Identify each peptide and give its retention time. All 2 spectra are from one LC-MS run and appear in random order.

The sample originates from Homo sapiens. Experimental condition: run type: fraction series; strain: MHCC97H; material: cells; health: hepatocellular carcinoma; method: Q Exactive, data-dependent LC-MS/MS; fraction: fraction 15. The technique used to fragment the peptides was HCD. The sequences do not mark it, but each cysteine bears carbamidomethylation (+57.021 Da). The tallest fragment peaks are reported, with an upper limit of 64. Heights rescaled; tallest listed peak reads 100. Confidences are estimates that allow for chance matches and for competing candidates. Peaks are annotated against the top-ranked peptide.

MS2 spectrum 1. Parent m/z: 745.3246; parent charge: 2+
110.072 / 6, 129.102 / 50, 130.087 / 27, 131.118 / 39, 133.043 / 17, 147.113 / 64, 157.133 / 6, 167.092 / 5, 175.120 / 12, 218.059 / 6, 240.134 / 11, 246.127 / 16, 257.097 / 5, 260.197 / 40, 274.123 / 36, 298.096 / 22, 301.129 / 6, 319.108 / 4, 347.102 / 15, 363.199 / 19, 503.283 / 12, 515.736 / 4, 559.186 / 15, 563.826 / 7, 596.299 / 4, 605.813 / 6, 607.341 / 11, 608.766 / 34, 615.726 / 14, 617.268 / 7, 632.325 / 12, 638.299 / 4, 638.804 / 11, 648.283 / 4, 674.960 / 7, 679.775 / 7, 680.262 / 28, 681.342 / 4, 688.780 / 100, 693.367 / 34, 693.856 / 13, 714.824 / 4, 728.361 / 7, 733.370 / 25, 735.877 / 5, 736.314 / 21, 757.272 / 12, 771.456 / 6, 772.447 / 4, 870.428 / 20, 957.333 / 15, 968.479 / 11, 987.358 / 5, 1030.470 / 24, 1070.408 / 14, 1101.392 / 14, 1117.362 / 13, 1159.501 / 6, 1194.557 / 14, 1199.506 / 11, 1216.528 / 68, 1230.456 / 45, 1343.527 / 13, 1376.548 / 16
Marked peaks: y11++ at 688.78 | y10 at 1216.53 | y1 at 147.11 | y1-H2O at 129.10 | b10 at 1230.46 | y2 at 260.20 | b2 at 274.12 | y10++ at 608.77 | y11-NH3++ at 680.26 | y1-NH3 at 130.09 | y6 at 733.37 | y8 at 1030.47 | CH internal at 298.10 | precursor-H2O++ at 736.31 | y7 at 870.43 | imm(C(cam)) at 133.04 | a2 at 246.13 | y11 at 1376.55 | CGE internal at 347.10 | b10++ at 615.73 | b9 at 1101.39 | b11 at 1343.53 | y4 at 503.28 | y5 at 632.33 | b6 at 757.27 | y10-NH3 at 1199.51 | y11-H2O++ at 679.78 | CG internal at 218.06 | imm(H) at 110.07 | y9 at 1159.50 | b8 at 987.36 | y8++ at 515.74
Suggested sequence: ICGECHTENEIK
Certainty: 0.99
Eluted at 13.2 min

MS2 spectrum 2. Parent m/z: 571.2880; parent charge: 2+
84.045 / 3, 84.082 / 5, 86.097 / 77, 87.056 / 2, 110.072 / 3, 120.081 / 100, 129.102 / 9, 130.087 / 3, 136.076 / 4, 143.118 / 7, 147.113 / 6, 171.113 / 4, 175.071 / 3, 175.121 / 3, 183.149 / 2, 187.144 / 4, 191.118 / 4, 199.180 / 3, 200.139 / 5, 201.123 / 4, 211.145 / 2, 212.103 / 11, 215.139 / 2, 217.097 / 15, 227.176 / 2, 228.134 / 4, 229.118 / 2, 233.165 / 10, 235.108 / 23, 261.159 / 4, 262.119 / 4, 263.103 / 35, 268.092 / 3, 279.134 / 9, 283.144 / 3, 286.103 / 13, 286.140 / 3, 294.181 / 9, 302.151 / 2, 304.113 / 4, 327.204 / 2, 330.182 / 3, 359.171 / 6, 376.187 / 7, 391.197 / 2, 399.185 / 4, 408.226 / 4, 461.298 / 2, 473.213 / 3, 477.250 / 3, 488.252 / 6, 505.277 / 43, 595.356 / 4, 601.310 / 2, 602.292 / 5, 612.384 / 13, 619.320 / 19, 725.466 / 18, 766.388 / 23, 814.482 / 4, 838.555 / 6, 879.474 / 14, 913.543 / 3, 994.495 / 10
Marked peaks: imm(F) at 120.08 | imm(L/I) at 86.10 | y4 at 505.28 | b2 at 263.10 | a2 at 235.11 | y6 at 766.39 | y5 at 619.32 | y7 at 879.47 | NP internal at 212.10 | LF-CO internal at 233.17 | y8 at 994.50 | y2 at 294.18 | y1-H2O at 129.10 | b3 at 376.19 | FNP internal at 359.17 | y4-NH3 at 488.25 | y1 at 147.11 | imm(K-NH3) at 84.08 | y5-NH3 at 602.29 | LF internal at 261.16 | y3 at 408.23 | FN internal at 262.12 | DL-CO internal at 201.12 | FNPN internal at 473.21 | y1-NH3 at 130.09 | y3-NH3 at 391.20 | imm(N) at 87.06 | DL internal at 229.12
Suggested sequence: FDLFNPNFK
Certainty: 0.99
Eluted at 40.3 min